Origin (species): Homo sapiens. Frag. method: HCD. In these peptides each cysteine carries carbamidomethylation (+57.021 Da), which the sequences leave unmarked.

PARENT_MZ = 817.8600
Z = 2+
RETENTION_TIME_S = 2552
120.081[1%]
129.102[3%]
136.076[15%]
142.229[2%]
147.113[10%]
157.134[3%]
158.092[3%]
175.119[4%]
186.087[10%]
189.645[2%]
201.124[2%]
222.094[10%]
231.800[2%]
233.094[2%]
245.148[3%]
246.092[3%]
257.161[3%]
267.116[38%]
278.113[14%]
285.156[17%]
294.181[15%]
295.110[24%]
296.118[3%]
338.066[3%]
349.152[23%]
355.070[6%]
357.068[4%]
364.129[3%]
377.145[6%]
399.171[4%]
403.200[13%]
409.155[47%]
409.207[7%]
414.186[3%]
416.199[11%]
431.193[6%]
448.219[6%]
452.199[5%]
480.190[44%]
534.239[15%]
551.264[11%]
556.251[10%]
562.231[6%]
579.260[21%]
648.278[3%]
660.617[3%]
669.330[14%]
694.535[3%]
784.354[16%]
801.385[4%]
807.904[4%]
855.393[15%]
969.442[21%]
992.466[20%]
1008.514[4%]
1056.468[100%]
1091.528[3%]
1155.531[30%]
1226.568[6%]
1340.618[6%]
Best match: MYNAVSNADLM(ox)DFK [0.99]
Mods: oxidation on M11; Calculated monoisotopic mass: 1633.7116 Da; Bonds covered: 12 of 13; Protein's organism: Homo sapiens; Precursor neutral mass: 1633.705 Da
Fragment matches:
1056.47	y9
409.16	b3
480.19	b4
267.12	a2
1155.53	y10
295.11	b2
349.15	internal YNA
579.26	b5
969.44	y8
992.47	y9-CH4SO
285.16	internal NAV
784.35	y6
855.39	y7
136.08	imm Y
294.18	y2
278.11	internal YN
669.33	y5
551.26	a5
186.09	internal NA
147.11	y1
556.25	y4
409.21	y3
1226.57	y11
448.22	internal YNAV
1340.62	y12
562.23	b5-NH3
452.20	a4
158.09	internal NA-CO
129.10	y1-H2O
648.28	b6-H2O
120.08	imm F